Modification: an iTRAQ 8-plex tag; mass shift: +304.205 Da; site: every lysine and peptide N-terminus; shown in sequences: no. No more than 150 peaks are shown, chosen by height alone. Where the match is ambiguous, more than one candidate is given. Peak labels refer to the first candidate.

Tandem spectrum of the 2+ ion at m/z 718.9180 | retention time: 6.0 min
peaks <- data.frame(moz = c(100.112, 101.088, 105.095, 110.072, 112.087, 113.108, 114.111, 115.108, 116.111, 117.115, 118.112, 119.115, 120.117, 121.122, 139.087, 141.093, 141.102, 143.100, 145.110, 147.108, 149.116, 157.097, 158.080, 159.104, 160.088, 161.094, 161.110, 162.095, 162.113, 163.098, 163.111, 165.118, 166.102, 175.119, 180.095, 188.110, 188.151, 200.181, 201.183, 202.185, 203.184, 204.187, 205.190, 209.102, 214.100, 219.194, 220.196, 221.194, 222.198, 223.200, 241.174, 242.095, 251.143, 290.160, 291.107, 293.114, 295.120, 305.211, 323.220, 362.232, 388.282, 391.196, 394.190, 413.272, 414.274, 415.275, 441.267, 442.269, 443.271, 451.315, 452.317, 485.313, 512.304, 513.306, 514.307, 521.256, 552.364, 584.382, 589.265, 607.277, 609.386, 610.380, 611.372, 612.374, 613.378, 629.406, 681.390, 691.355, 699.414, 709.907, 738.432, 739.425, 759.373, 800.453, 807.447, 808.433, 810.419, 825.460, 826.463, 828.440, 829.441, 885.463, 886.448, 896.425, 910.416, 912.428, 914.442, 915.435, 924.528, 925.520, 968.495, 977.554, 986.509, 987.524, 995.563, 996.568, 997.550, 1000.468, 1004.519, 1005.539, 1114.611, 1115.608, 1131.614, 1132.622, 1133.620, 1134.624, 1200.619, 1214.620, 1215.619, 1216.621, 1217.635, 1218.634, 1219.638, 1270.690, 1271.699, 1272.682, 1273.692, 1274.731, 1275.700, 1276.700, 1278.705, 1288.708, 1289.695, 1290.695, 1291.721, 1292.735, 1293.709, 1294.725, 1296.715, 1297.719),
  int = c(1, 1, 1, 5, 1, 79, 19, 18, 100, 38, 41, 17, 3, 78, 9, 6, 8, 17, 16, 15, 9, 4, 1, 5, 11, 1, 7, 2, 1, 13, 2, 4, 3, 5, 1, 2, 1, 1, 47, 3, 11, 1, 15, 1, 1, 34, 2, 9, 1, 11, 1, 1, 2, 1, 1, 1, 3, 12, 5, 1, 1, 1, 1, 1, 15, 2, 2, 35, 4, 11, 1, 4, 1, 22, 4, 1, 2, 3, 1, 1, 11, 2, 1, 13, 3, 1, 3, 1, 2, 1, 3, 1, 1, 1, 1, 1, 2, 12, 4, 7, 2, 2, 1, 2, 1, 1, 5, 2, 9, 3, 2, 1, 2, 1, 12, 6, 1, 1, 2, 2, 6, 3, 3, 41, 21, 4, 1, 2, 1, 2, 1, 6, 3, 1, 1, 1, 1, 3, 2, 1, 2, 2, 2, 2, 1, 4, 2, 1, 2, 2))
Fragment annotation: 116.11 [reporter ion], 113.11 [reporter ion], 121.12 [reporter ion], 118.11 [reporter ion], 117.12 [reporter ion], 442.27 [b1], 513.31 [b2], 114.11 [reporter ion], 115.11 [reporter ion], 119.12 [reporter ion], 414.27 [a1], 612.37 [b3], 825.46 [y5], 305.21 [cleaved tag], 995.56 [y7], 609.39 [y3], 451.32 [y1], 924.53 [y6], 828.44 [b5], 996.57 [y7 M+1], 110.07 [imm(H)], 485.31 [a2], 443.27 [b1 M+1], 826.46 [y5 M+1], 514.31 [b2 M+1], 613.38 [b3 M+1], 120.12 [reporter ion], 584.38 [a3], 738.43 [y4], 681.39 [b4-H2O], 552.36 [y2], 699.41 [b4], 986.51 [b7], 415.28 [a1 M+1], 968.50 [b7-H2O], 885.46 [b6], 829.44 [b5 M+1], 807.45 [y5-H2O], 977.55 [y7-H2O], 808.43 [y5-NH3], 452.32 [y1 M+1], 800.45 [a5], 709.91 [precursor-H2O(2+)]
ID: HAVSEGTK
Certainty: 99%
Other contenders: n/a
Modifications: only the fixed ones | Bond coverage: 7 of 7 | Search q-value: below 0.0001

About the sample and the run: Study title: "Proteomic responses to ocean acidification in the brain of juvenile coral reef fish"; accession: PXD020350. Origin (species): Acanthochromis polyacanthus. Experimental condition: material: whole brain; time: juvenile, 5 weeks old; extract: protein, tryptic peptides, SCX fractionated; mixed channels: control and elevated CO2 (short-term, long-term, inter-generational) for sensitive and tolerant parental phenotypes. Digestion protease: trypsin. MS instrument: Q Exactive HF.